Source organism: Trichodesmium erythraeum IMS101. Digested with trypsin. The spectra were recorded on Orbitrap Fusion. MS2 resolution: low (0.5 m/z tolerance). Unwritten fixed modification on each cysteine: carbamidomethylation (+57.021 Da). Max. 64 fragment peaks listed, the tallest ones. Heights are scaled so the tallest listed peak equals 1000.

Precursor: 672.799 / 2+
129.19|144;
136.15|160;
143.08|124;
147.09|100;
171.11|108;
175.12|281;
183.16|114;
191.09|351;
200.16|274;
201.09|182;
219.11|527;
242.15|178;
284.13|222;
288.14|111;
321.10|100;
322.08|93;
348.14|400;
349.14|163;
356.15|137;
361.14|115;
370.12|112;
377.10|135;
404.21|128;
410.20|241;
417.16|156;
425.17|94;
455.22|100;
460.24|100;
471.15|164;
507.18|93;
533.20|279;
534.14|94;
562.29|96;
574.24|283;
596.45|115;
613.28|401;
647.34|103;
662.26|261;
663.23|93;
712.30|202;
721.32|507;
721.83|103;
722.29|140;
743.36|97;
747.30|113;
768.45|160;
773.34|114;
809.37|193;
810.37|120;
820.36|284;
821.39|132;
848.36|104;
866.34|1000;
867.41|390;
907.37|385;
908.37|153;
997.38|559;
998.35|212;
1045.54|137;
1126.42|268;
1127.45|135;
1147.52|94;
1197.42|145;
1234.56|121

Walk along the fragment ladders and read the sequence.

The precursor sits at m/z 672.799 with charge 2+, so the neutral mass is 1343.583 Da.

Reading the y ions from the C-terminus, with water plus a proton (19.018) as the start:
y1 175.12: +156.10 = R
y3 404.21: +229.09 = a gap that may be D + N, or K/Q + T (this step gives no order)
y4 533.20: +128.99 = E
y5 662.26: +129.06 = E
y6 809.37: +147.11 = F
y7 866.34: +56.97 = G
y8 997.38: +131.04 = M
y9 1126.42: +129.04 = E
y10 1197.42: +71.00 = A
How far from the last y ion to MH+? 147.17 = F

b series read N-terminus first; origin at a proton (1.007):
b2 219.11: +218.10 = a gap that may be A + F, or A + M(+15.99), or M + S (this step gives no order)
b3 348.14: +129.03 = E

Together the steps give FAEMGFEE(229.09 Da)R, with each open stretch written as its mass.

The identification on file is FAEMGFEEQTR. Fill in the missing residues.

229.09: QT, 229.106 by calculation
Its calculated mass is 1343.582 Da, and the precursor gives 1343.583.

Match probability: 0.99
Ions assigned:
175.12,y1+ +R
404.21,y3+ +QT
533.20,y4+ +E
662.26,y5+ +E
809.37,y6+ +F
866.34,y7+ +G
997.38,y8+ +M
1126.42,y9+ +E
1197.42,y10+ +A
219.11,b2+ +FA
348.14,b3+ +E
848.36,y7-H2O+
191.09,a2+
534.14,y4+ M+1
663.23,y5+ M+1
810.37,y6+ M+1
867.41,y7+ M+1
998.35,y8+ M+1
1127.45,y9+ M+1